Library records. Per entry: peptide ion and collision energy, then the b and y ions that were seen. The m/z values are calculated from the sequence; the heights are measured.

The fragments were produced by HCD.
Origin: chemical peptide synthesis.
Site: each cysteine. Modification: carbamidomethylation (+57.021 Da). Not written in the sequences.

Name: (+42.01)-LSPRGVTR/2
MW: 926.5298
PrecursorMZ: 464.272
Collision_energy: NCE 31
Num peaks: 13
175.119 100 y_1
243.134 24 b_2
276.167 7 y_2
343.209 45 y_6^2
375.235 4 y_3
386.725 20 y_7^2
432.257 44 y_4
496.288 15 b_4
553.309 5 b_5
652.378 19 b_6
685.410 3 y_6
753.425 47 b_7
772.442 10 y_7

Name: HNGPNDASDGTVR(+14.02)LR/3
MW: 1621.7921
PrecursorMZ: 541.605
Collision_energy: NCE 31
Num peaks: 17
175.119 6 y_1
252.109 36 b_2
288.203 2 y_2
309.131 3 b_3
358.232 52 y_6^2
415.746 1 y_7^2
459.262 2 y_8^2
494.780 38 y_9^2
552.294 4 y_10^2
609.315 3 y_11^2
635.253 8 b_6
657.842 22 y_12^2
686.352 100 y_13^2
715.457 11 y_6
724.847 1 b_14^2
743.374 88 y_14^2
908.349 7 b_9

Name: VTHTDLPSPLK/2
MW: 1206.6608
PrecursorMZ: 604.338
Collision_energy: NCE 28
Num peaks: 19
147.113 16 y_1
201.123 7 b_2
260.197 2 y_2
338.182 13 b_3
357.250 16 y_3
439.230 5 b_4
444.282 2 y_4
474.743 2 b_9^2
504.280 100 y_9^2
541.334 14 y_5
554.257 7 b_5
554.803 37 y_10^2
654.419 11 y_6
667.341 11 b_6
769.445 13 y_7
851.426 7 b_8
870.493 33 y_8
1007.552 11 y_9
1061.563 4 b_10

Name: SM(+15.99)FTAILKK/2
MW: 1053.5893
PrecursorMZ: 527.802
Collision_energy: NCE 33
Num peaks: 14
147.113 21 y_1
235.075 50 b_2
275.208 26 y_2
382.143 8 b_3
388.292 23 y_3
410.768 5 y_7^2
483.191 4 b_4
484.286 10 y_8^2
501.376 11 y_4
554.228 5 b_5
572.413 22 y_5
667.312 4 b_6
673.461 43 y_6
820.529 100 y_7

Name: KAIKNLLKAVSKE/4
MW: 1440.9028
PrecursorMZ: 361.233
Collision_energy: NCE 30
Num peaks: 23
148.060 33 y_1
200.139 40 b_2
231.632 3 y_4^2
276.155 37 y_2
278.184 7 b_5^2
313.223 30 b_3
331.198 23 y_6^2
334.726 7 b_6^2
363.187 100 y_3
387.740 20 y_7^2
391.268 3 b_7^2
414.931 3 y_11^3
438.610 13 y_12^3
441.318 13 b_4
444.282 13 y_8^2
462.256 37 y_4
501.303 10 y_9^2
533.293 47 y_5
565.351 17 y_10^2
661.388 30 y_6
668.445 7 b_6
774.472 10 y_7
781.529 10 b_7

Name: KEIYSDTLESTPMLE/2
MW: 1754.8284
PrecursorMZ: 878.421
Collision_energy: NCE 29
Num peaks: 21
148.060 14 y_1
258.145 3 b_2
261.145 56 y_2
371.229 11 b_3
392.185 7 y_3
475.745 2 b_8^2
489.238 100 y_4
534.292 9 b_4
540.266 9 b_9^2
590.285 9 y_5
621.324 5 b_5
634.306 2 b_11^2
682.833 6 b_12^2
736.351 10 b_6
748.353 4 b_13^2
837.399 12 b_7
950.483 20 b_8
1079.526 20 b_9
1166.558 8 b_10
1267.605 28 b_11
1495.698 7 b_13

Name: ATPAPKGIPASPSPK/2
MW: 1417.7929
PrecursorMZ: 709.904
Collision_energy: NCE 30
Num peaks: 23
147.113 4 y_1
173.092 6 b_2
244.166 25 y_2
270.145 7 b_3
331.198 2 y_3
341.182 8 b_4
428.250 10 y_4
491.290 6 y_10^2
515.282 4 y_5
539.816 51 y_11^2
575.335 7 y_12^2
623.861 100 y_13^2
674.385 8 y_14^2
683.372 38 y_7
736.435 7 b_8
796.456 3 y_8
853.478 18 y_9
981.573 4 y_10
991.557 4 b_11
1078.625 46 y_11
1149.663 5 y_12
1175.642 5 b_13
1246.715 9 y_13

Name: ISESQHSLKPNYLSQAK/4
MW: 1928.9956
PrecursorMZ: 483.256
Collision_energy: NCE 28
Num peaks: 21
147.113 3 y_1
201.123 3 b_2
218.150 2 y_2
433.241 3 y_4
460.745 10 y_8^2
462.589 2 y_12^3
524.793 2 y_9^2
534.286 10 y_14^3
546.325 3 y_5
571.625 9 b_15^3
577.300 11 y_15^3
581.335 1 y_10^2
606.311 100 y_16^3
624.851 7 y_11^2
692.846 1 b_12^2
693.380 10 y_12^2
709.388 2 y_6
769.348 3 b_7
800.926 8 y_14^2
823.431 2 y_7
920.484 6 y_8

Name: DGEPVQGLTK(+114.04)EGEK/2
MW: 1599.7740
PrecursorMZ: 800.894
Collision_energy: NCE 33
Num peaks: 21
147.113 6 y_1
173.056 13 b_2
276.155 2 y_2
302.098 15 b_3
333.177 17 y_3
399.151 12 b_4
462.219 17 y_4
498.219 11 b_5
552.288 7 y_9^2
601.822 4 y_10^2
626.278 5 b_6
650.349 79 y_11^2
683.299 2 b_7
704.357 19 y_5
796.384 2 b_8
805.405 41 y_6
918.489 17 y_7
975.511 100 y_8
1103.569 57 y_9
1202.638 20 y_10
1299.690 33 y_11

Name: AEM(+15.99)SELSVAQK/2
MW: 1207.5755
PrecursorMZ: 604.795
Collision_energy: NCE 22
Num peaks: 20
147.113 14 y_1
201.087 25 b_2
275.171 12 y_2
346.208 32 y_3
348.122 26 b_3
435.154 7 b_4
445.277 12 y_4
504.755 100 y_9^2
532.309 40 y_5
564.197 20 b_5
569.276 15 y_10^2
645.393 48 y_6
677.281 18 b_6
764.313 6 b_7
774.436 19 y_7
861.468 63 y_8
863.382 6 b_8
934.419 5 b_9
1008.503 33 y_9
1062.477 8 b_10